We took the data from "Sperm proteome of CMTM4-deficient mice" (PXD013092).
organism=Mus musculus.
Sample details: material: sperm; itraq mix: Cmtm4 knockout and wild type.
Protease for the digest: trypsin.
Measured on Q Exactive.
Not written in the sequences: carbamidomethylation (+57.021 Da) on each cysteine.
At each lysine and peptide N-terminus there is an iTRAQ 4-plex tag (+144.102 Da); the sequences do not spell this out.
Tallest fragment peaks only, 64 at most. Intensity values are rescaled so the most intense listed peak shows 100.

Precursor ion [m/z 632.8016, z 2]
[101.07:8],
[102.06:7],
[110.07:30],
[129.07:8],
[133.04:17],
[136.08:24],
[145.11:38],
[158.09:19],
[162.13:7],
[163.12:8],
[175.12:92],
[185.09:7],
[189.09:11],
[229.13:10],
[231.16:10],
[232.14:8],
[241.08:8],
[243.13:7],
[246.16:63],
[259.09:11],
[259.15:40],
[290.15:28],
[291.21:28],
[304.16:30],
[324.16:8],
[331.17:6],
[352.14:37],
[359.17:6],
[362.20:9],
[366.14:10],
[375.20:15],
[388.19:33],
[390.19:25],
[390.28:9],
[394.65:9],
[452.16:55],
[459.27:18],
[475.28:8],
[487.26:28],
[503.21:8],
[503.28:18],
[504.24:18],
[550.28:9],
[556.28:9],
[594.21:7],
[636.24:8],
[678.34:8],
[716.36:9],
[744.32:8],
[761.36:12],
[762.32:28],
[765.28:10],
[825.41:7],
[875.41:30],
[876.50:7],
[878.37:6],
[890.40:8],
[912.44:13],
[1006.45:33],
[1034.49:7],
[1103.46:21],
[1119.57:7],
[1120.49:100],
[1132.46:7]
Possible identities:
* NMLEEEEAR - confident, 99%
Elemental formula: C48[13C]3H85N14[15N]O20S; Share of listed intensity explained: 41%; Cleavages seen: 7 of 8; Protein: Coiled-coil domain-containing protein 183 (Ccdc183, A2AJB1); Organism: Mus musculus; Order taken from the database: none
Annotation: [(102.06, "imm E"), (145.11, "tag ion"), (158.09, "y1-NH3"), (175.12, "y1"), (229.13, "y2-NH3"), (231.16, "a1"), (246.16, "y2"), (259.15, "b1"), (362.20, "a2"), (375.20, "y3"), (390.19, "b2"), (475.28, "a3"), (503.28, "b3"), (504.24, "y4"), (744.32, "y6-H2O"), (761.36, "b5"), (762.32, "y6"), (875.41, "y7"), (890.40, "b6"), (1006.45, "y8")]